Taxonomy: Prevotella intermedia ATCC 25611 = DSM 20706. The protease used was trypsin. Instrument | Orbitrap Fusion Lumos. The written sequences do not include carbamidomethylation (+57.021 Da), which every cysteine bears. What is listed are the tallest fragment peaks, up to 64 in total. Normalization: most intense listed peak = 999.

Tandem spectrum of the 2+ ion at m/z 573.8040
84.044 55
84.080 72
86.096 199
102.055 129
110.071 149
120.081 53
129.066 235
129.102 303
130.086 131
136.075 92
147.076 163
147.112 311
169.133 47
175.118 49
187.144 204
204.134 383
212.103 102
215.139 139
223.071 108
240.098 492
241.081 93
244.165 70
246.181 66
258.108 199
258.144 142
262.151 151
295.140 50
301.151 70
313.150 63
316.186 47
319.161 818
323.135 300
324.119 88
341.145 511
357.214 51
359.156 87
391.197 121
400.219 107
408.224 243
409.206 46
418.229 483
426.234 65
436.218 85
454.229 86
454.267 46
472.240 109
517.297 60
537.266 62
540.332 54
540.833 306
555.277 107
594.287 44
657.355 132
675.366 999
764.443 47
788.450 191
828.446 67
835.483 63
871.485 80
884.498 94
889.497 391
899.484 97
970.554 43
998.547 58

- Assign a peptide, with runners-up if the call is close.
  EQTITGVVN(deam)GK - almost certain, 99%

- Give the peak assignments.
  Imm-E-H2O = 84.044 | Imm-K-NH3 = 84.080 | Imm-L/I = 86.096 | a1 = 102.055 | y1-H2O = 129.102 | y1-NH3 = 130.086 | y1 = 147.112 | int TI-CO = 187.144 | y2 = 204.134 | int TI = 215.139 | b2-H2O = 240.098 | b2-NH3 = 241.081 | b2 = 258.108 | int TGV = 258.144 | y3-H2O = 301.151 | int TIT = 316.186 | y3 = 319.161 | b3-H2O = 341.145 | int TGVV = 357.214 | b3 = 359.156 | y4-H2O = 400.219 | y4 = 418.229 | b4-H2O = 454.229 | b4 = 472.240 | y5 = 517.297 | b5-H2O = 555.277 | y7-H2O = 657.355 | y7 = 675.366 | y8 = 788.450 | b8 = 828.446 | y9-H2O = 871.485 | y9 = 889.497

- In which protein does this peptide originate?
  CARDB domain-containing protein (CTM50_09330, A0A2D3NE19), residues 267 to 277 (shared; other genes: 1).

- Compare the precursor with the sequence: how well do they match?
  Since the calculated m/z is 573.8037, the error works out to +0.5 ppm.

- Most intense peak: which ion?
  m/z 675.366, ion y7, the last 7 residues (TGVVNGK), charge 1+.

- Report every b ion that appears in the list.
  b2, b3, b4 and b8.